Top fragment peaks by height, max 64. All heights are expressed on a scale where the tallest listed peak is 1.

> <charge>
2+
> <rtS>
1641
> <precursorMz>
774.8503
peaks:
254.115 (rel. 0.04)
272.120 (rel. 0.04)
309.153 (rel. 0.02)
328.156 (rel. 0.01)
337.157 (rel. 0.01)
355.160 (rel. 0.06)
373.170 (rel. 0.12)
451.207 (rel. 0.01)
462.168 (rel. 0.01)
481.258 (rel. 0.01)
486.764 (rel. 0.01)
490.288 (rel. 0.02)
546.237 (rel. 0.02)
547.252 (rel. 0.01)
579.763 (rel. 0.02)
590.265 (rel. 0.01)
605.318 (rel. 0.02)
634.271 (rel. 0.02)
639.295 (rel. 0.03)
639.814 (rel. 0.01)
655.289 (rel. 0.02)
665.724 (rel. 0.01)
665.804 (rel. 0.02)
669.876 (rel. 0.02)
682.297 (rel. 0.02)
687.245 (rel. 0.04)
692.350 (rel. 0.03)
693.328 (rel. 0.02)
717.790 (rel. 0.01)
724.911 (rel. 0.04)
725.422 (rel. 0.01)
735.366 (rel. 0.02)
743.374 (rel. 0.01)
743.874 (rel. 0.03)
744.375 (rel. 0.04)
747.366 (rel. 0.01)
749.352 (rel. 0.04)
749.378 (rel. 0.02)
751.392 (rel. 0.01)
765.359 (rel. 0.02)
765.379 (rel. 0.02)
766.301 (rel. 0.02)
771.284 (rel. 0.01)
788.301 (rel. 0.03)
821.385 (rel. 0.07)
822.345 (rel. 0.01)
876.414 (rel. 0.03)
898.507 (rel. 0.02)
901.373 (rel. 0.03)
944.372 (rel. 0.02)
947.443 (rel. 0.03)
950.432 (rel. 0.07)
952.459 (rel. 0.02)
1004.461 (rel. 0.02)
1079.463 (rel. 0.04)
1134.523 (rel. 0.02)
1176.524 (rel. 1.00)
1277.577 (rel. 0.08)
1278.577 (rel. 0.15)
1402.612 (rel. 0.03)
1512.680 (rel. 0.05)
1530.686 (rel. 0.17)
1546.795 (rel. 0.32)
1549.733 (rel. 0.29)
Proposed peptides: {"EAATPEEESDTLEK": "99%"}
PTMs: none; Calculated mass: 1547.6839 Da; Precursor error: +1.4 ppm; Share of listed intensity explained: 50%; Observed mass: 1547.686 Da; Order taken from the database: E1-A3, T11-E13
Peak identities:
mz,ion
254.115,b3-18
272.120,b3
355.160,b4-18
373.170,b4
490.288,y4
579.763,y10-18^2
605.318,y5
639.295,y11^2
665.804,y12-18^2
687.245,int. PEEESD
692.350,y6
821.385,y7
944.372,b9
950.432,y8
1079.463,y9
1176.524,y10
1277.577,y11
1402.612,b13

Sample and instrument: The sample derives from Homo sapiens. Recorded for this sample: material: cerebral cortex; clinical group: chronic traumatic encephalopathy; extract: sarkosyl-insoluble fraction. Enzyme used for proteolysis: trypsin. The data come from timsTOF Pro.